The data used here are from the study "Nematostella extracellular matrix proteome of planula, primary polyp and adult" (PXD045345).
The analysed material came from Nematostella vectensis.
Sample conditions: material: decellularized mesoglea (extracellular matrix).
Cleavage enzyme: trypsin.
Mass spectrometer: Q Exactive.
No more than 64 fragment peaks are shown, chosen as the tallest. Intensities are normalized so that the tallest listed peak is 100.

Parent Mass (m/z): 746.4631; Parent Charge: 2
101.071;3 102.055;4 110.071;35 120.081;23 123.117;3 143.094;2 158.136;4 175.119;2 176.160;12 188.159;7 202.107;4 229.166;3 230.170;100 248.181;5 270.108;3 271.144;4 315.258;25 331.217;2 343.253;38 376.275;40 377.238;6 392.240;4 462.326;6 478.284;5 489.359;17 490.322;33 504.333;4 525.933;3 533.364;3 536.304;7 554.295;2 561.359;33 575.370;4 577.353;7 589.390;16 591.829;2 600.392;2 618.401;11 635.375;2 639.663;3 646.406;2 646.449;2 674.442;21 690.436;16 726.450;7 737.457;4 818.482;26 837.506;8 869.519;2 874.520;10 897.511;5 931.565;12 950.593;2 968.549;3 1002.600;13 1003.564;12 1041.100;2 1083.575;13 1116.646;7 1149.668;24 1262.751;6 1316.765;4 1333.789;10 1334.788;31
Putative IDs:
* [+229.1629]-IFAIAEELK[+229.1629] (confidence 99%)
Modifications: a TMT 6/10/11-plex tag on the N-terminus and a TMT 6/10/11-plex tag on K9 | Theoretical neutral mass: 1490.9114 Da | Precursor mass error: +0.2 ppm | Share of listed intensity explained: 64% | Protein: MPN domain-containing protein (NEMVEDRAFT_v1g93668, A7RU83) | Species: Nematostella vectensis | Observed mass: 1490.912 Da | Order not fixed by the main ion series: A5-E6
Marked peaks:
- 230.170: intact tag
- 376.275: y1
- 343.253: b1
- 561.359: b3
- 490.322: b2
- 818.482: y5
- 315.258: a1
- 1149.668: y8
- 120.081: immonium F
- 674.442: b4
- 489.359: y2
- 1002.600: y7
- 931.565: y6
- 1003.564: b7
- 618.401: y3
- 874.520: b6
- 1116.646: b8
- 462.326: a2
- 737.457: precursor-H2O²⁺
- 102.055: immonium E
- 533.364: a3
- 600.392: y3-H2O
- 646.449: a4